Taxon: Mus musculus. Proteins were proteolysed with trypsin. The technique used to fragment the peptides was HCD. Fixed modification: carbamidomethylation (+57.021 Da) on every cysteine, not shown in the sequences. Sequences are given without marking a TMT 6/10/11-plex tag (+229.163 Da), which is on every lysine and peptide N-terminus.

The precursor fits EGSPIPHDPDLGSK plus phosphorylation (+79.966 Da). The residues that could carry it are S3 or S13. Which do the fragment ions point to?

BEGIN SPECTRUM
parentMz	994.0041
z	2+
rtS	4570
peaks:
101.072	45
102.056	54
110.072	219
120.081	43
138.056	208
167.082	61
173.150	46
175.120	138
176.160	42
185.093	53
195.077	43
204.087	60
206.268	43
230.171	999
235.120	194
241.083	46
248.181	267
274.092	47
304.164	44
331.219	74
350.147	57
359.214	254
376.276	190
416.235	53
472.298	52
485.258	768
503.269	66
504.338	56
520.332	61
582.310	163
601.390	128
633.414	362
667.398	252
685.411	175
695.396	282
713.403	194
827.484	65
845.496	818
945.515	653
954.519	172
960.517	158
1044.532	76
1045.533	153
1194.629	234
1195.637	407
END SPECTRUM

S3 is the modified position, so the peptide reads EGS[Phospho]PIPHDPDLGSK. Take y4 at 633.414, y6 at 845.496 and y9 at 1194.629: this evidence fits S3 and not S13.

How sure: near certain, 99%
Peak annotations:
- 376.28: y1
- 520.33: y3
- 633.41: y4
- 845.50: y6
- 960.52: y7
- 1194.63: y9
- 359.21: b1
- 416.24: b2
- 827.48: y6-H2O
- 485.26: b3-H3PO4
- 582.31: b4-H3PO4
- 695.40: b5-H3PO4
- 1044.53: b8-H3PO4
- 331.22: a1
- 235.12: internal PH
- 350.15: internal PHD
- 102.06: imm(E)
- 110.07: imm(H)
- 230.17: whole tag